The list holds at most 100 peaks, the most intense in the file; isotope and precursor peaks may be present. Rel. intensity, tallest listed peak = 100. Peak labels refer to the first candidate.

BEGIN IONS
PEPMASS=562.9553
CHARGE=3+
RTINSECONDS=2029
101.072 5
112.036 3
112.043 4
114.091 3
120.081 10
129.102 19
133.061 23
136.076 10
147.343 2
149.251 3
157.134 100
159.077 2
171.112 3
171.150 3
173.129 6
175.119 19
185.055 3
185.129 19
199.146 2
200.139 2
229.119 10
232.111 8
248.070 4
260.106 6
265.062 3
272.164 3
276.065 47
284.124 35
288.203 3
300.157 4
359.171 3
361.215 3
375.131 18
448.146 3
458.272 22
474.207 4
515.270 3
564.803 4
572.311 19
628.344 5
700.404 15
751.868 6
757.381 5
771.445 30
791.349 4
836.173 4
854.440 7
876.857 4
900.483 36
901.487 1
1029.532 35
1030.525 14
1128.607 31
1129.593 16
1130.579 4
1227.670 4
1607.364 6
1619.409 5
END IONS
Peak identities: 175.119 (y1 +R); 361.215 (y3 +SV); 458.272 (y4 +P); 572.311 (y5 +N); 700.404 (y6 +K); 771.445 (y7 +A); 900.483 (y8 +E); 1029.532 (y9 +E); 515.270 (y9^2); 1128.607 (y10 +V); 564.803 (y10^2); 1227.670 (y11 +V); 751.868 (y13^2 +DC[+57.0215]); 185.129 (b2 +AI); 300.157 (b3 +D); 157.134 (a2); 272.164 (a3); 171.150 (VV-CO internal); 199.146 (VV internal); 200.139 (AK internal); 229.119 (ID internal); 232.111 (C[+57.0215]V-CO internal); 248.070 (DC[+57.0215]-CO internal); 260.106 (C[+57.0215]V internal); 276.065 (DC[+57.0215] internal); 359.171 (C[+57.0215]VV internal); 375.131 (DC[+57.0215]V internal); 901.487 (y8 M+1)
Peptide matches:
1. AIDC[+57.0215]VVEEAKNPSVR (prob. 0.99)
Modifications: carbamidomethylation on C4; Molecular formula: C70H119N21O25S; Calculated mass: 1685.8407 Da; Cleavages seen: 12 of 14; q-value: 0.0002; Measured neutral mass: 1685.844 Da

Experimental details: The sample: organism: Treponema pedis; material: cell pellet. Proteolysis was carried out with trypsin. Spectra were acquired on Q Exactive.